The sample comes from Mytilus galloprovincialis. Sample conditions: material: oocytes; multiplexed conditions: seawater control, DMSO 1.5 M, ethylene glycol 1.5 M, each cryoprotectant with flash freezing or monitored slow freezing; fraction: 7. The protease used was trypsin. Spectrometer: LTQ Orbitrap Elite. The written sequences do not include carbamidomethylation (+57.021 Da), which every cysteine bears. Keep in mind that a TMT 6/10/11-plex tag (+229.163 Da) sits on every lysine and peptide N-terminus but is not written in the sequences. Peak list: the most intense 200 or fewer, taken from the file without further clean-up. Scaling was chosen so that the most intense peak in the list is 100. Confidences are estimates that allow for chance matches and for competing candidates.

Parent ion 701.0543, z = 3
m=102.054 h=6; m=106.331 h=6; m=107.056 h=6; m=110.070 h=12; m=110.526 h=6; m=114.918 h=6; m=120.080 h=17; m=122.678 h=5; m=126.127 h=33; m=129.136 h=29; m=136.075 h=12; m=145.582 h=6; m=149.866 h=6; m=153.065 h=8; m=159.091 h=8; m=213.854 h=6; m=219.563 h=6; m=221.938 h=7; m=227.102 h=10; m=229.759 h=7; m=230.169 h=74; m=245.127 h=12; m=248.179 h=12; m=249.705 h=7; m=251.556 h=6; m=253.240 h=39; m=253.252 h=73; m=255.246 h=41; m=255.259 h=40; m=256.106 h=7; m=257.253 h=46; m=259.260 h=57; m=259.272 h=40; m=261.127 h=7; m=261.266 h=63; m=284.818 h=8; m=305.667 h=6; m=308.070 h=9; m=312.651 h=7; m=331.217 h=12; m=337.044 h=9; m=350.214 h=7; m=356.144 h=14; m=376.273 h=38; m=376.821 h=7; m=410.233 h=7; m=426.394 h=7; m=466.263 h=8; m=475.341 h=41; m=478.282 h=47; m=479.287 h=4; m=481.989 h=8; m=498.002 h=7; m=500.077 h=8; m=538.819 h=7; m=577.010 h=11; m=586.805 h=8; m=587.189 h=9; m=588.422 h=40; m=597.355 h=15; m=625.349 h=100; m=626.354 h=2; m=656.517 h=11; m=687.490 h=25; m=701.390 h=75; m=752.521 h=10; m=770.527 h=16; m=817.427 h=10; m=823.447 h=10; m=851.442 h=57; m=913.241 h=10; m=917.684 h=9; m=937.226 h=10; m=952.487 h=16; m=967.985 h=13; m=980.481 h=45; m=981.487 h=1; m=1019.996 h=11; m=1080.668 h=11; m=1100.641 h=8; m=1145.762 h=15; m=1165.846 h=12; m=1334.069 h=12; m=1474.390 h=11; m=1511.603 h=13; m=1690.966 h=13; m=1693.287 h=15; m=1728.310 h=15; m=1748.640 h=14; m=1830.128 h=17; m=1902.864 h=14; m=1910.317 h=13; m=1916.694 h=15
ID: TFFPEEISSM(+15.99)VLVK
Confidence: 99%
Also possible: none
Matched intensity: 38%
Bond coverage: 9 of 13
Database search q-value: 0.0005
Measured neutral mass: 2100.141 Da
Order not fixed by the main ion series: P4-E5, I7-M10
Fragment ions: 102.054 -> Imm-E | 120.080 -> Imm-F | 126.127 -> reporter ion | 129.136 -> reporter ion | 230.169 -> cleaved tag | 331.217 -> b1 | 356.144 -> PEE internal | 376.273 -> y1 | 475.341 -> y2 | 478.282 -> b2 | 479.287 -> b2 13C | 588.422 -> y3 | 597.355 -> a3 | 625.349 -> b3 | 626.354 -> b3 13C | 687.490 -> y4 | 770.527 -> y5-64 | 823.447 -> a5 | 851.442 -> b5 | 952.487 -> a6 | 980.481 -> b6 | 981.487 -> b6 13C